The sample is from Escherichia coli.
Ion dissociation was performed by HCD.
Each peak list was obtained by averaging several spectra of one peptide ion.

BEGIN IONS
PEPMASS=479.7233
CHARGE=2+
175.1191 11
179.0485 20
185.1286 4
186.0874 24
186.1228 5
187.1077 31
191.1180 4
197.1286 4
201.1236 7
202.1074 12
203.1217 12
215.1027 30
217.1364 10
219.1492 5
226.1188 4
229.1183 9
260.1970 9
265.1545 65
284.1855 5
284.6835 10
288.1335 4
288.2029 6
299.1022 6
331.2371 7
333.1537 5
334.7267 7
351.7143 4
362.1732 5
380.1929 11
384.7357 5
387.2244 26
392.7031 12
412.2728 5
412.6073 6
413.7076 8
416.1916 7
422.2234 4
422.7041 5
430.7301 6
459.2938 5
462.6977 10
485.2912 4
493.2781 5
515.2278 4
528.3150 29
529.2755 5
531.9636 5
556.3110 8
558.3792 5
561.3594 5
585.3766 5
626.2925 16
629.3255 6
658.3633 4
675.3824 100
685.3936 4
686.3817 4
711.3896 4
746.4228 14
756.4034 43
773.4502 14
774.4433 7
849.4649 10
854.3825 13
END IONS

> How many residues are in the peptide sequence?
Number of residues: 8.

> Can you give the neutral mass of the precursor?
Computed: 957.432 Da. Method: (m/z − 1.00728) × 2.

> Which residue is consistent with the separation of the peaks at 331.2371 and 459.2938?
Spacing 128.0567 -> glutamine (Q), residue mass 128.0586.

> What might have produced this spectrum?
NAFS[+79.9663]QALK, 99%

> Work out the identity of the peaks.
675.3824 -> y6-H3PO4, 528.3150 -> y5-H3PO4, 186.0874 -> b2, 626.2925 -> y5, 746.4228 -> y7-H3PO4, 260.1970 -> y2, 331.2371 -> y3, 430.7301 -> prec-H3PO4++, 459.2938 -> y4, 422.7041 -> y7++, 333.1537 -> b3